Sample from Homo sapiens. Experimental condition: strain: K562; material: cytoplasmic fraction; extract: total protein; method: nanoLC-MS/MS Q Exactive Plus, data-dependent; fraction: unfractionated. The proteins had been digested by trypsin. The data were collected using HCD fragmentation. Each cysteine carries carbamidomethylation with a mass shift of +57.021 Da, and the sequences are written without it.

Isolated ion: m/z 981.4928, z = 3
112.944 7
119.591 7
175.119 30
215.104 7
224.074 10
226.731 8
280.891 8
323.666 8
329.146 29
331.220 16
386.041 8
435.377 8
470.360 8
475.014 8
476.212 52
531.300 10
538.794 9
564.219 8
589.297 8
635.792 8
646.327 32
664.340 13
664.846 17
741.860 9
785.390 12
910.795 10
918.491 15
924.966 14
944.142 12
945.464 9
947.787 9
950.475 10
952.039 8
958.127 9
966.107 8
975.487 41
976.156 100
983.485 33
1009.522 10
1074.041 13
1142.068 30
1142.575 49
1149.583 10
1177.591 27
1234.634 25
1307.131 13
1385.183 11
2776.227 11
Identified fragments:
ion	m/z
b4	476.212
y17++ 13C	1142.575
prec-H2O+++	975.487
y5	646.327
y1	175.119
y17++	1142.068
b3	329.146
y18++	1177.591
y10++ 13C	664.846
y2	331.220
y10++	664.340
y4	531.300
y5++	323.666
b5	589.297
b2	215.104
Candidate peptides:
1) (+42.01)-ATNFLAHEKIWFDKFKYDDAERR 0.90
Modifications: acetylation on the N-terminus; Elemental formula: C136H196N36O38; Calculated mass: 2941.4511 Da; Mass error: +1.8 ppm; Protein match: Elongation factor 1-delta (EEF1D, P29692); Protein's organism: Homo sapiens; Observed mass: 2941.457 Da; Order not shown by the fragments: A1-T2, H7-D13, K14-D18, A20-E21